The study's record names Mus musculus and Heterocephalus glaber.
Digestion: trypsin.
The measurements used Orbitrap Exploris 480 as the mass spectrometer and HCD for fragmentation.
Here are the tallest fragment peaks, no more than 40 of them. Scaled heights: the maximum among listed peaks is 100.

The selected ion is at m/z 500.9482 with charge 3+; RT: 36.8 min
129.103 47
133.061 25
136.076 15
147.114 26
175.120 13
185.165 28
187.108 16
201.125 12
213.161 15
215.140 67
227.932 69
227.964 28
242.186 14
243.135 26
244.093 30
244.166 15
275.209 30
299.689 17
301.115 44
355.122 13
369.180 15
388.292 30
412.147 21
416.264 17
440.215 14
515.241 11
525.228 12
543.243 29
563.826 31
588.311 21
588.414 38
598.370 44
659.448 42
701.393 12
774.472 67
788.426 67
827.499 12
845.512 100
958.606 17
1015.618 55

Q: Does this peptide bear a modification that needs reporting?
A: The answer is no.

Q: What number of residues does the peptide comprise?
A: It contains 14 residues.

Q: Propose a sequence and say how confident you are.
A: LEDQGLADASLLKK (99%)

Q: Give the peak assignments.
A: y1+ 147.114; y2+ 275.209; y3+ 388.292; y5+ 588.414; y6+ 659.448; y7+ 774.472; y8+ 845.512; y9+ 958.606; y10+ 1015.618; b2+ 243.135; b5+ 543.243; y1-H2O+ 129.103; y8-H2O+ 827.499; y11-NH3++ 563.826; b5-H2O+ 525.228; a2+ 215.140; int SL 201.125; int LK 242.186; int DQ 244.093; int DQG 301.115
Looks chimeric with: VLSIGDGIAR [z=2] - y1+ 175.120; b2+ 213.161; y4+ 416.264; y6+ 588.311; y7+ 701.393; y8+ 788.426